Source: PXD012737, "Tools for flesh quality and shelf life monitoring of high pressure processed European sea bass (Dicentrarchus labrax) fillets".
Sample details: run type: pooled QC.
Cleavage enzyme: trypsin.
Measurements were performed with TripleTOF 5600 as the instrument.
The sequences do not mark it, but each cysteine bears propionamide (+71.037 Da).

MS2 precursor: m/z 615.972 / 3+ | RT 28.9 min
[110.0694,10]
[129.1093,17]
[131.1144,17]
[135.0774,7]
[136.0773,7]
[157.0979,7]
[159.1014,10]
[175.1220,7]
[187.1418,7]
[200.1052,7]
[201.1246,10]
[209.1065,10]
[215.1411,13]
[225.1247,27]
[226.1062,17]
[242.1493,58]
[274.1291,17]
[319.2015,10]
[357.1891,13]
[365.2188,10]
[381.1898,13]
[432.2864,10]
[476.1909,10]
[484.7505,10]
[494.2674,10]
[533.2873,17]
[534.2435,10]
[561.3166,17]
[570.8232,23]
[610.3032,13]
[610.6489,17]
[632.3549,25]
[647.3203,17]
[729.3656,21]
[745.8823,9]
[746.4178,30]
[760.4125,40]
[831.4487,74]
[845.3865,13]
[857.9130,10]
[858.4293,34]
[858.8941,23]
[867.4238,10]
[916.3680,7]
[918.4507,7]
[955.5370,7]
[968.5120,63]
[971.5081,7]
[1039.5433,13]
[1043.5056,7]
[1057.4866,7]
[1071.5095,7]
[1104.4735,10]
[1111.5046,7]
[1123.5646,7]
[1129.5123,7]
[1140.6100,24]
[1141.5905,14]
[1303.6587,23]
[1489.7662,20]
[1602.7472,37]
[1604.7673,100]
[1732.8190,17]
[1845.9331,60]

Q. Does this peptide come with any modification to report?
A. Nope.

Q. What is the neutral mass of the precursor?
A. In daltons, 1844.894, from (m/z − 1.00728) × 3.

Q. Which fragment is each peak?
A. 175.1220 = y(1) +R, 533.2873 = y(4) +LNM, 647.3203 = y(5) +N, 760.4125 = y(6) +L, 831.4487 = y(7) +A, 968.5120 = y(8) +H, 484.7505 = y(8)(2+), 1039.5433 = y(9) +A, 1140.6100 = y(10) +T, 1303.6587 = y(11) +Y, 1604.7673 = y(13) +DW, 1732.8190 = y(14) +Q, 242.1493 = b(2) +LQ, 1123.5646 = y(10)-NH3, 857.9130 = y(14)-H2O(2+), 225.1247 = b(2)-NH3, 610.3032 = prec-NH3(3+), 381.1898 = int. TAHA, 110.0694 = imm H, 136.0773 = imm Y

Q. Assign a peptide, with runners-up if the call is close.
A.
1) LQDWYTAHALNLNMR [99%]

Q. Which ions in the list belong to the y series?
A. y1, y4, y5, y6, y7, y8, y9, y10, y11, y13 and y14.